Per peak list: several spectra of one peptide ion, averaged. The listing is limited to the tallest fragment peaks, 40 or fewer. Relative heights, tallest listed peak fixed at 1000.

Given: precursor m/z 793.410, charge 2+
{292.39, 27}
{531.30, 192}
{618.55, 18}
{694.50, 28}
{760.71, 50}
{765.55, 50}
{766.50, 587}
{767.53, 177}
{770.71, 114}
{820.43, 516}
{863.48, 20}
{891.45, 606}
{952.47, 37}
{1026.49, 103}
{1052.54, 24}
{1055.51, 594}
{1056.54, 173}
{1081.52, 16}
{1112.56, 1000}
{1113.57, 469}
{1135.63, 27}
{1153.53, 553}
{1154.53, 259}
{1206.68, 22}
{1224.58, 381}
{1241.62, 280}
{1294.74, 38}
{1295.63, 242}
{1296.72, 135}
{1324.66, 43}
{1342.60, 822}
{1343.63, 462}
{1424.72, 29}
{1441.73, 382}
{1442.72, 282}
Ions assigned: y6 = 766.50 | y8 = 1055.51 | y9 = 1112.56 | y10 = 1241.62 | y11 = 1342.60 | b4 = 531.30 | b6 = 820.43 | b7 = 891.45 | b9 = 1153.53 | b10 = 1224.58 | b11 = 1295.63 | y11-H2O = 1324.66 | b9-H2O = 1135.63 | b10-H2O = 1206.68 | a7 = 863.48 | a8 = 1026.49 | y6 iso1 = 767.53 | y8 iso1 = 1056.54 | y9 iso1 = 1113.57 | b9 iso1 = 1154.53 | b11 iso1 = 1296.72 | y11 iso1 = 1343.63
Rank 1: [iTRAQ4plex]-VTEGC[Carbamidomethyl]EAYVAAK[iTRAQ4plex] [secure, 99%]
Intensity explained: 88%; Cleavages seen: 9 of 11; Protein: Bifunctional L-3-cyanoalanine synthase/cysteine synthase C1, mitochondrial (CYSC1, Q9S757); Taxon: Arabidopsis thaliana

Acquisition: The sample is from Arabidopsis thaliana. Which fragmentation method? CID. Fragments were measured at unit resolution, so match them within 0.5 m/z.